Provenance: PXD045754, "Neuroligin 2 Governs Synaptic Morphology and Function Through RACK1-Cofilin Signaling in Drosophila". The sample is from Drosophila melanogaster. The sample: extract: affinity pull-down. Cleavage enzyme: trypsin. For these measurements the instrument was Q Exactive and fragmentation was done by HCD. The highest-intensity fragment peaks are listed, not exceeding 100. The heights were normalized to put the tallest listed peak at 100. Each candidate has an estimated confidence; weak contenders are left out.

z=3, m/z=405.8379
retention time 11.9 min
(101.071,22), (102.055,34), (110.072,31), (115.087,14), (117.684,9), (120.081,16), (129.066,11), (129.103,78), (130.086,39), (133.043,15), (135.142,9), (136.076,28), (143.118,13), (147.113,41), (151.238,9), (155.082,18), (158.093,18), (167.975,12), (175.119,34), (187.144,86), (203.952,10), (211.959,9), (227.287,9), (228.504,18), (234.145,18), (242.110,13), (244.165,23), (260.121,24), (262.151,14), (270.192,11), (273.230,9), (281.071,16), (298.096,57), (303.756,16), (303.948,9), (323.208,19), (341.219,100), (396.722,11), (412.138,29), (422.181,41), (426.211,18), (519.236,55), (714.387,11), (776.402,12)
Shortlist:
* C[+57.0215]HNVGEPC[+57.0215]SR | almost certain, 99%
Modified residues: carbamidomethylation on C1 and carbamidomethylation on C8; Error: -0.2 ppm; Bond coverage: 6 of 9; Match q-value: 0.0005; Measured neutral mass: 1214.492 Da
Peaks accounted for:
175.119  y1
262.151  y2
422.181  y3
519.236  y4
260.121  y4(2+)
298.096  b2
412.138  b3
158.093  y1-NH3
133.043  a1
102.055  immonium E
110.072  immonium H